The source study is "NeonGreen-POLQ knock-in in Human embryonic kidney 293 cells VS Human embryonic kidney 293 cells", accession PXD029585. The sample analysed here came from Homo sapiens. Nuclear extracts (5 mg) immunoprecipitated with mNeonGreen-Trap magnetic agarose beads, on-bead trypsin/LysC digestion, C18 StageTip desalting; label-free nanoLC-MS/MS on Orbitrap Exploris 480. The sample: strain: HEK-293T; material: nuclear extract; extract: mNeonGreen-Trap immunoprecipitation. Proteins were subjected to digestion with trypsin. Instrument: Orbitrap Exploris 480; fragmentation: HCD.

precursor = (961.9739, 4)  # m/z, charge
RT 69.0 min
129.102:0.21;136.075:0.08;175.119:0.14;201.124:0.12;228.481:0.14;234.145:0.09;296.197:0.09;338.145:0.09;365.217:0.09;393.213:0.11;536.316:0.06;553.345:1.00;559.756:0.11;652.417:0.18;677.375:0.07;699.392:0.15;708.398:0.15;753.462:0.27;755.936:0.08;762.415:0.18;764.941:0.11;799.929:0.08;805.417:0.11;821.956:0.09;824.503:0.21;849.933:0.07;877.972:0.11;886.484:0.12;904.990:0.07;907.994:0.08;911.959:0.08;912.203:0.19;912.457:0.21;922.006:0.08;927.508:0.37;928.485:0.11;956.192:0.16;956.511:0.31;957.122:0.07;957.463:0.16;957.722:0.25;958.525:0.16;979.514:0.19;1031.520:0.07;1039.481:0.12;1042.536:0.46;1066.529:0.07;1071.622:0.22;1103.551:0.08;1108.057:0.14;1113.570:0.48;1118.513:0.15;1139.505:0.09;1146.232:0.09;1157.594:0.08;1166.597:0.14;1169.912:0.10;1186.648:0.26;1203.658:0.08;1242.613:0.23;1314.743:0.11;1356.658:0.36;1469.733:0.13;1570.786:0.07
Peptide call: EAHAQSIGMNRLTESINRDSEEPFSSVEIQAALSK (60%)
Interpreted peaks: {"234.145": "y2", "1103.551": "y30^3", "1146.232": "y31^3", "1169.912": "y32^3", "911.959": "y33^4", "338.145": "b3", "129.102": "y1-H2O", "201.124": "y4-NH3^2", "957.463": "p-H2O^4", "957.722": "p-NH3^4", "912.203": "y33^4+i", "912.457": "y33^4+2i"}
Probable co-eluting peptide: VTLEYRPVIDKTLNEADCATVPPAIR (3+, m/z 962.18): y1 175.119, y5 553.345, y6 652.417, y7 753.462, b6 762.415, y8 824.503, y9 927.508, y10 1042.536, b9 1071.622, y11 1113.570, b10 1186.648, y12 1242.613, b11 1314.743, y13 1356.658, y14 1469.733, y15 1570.786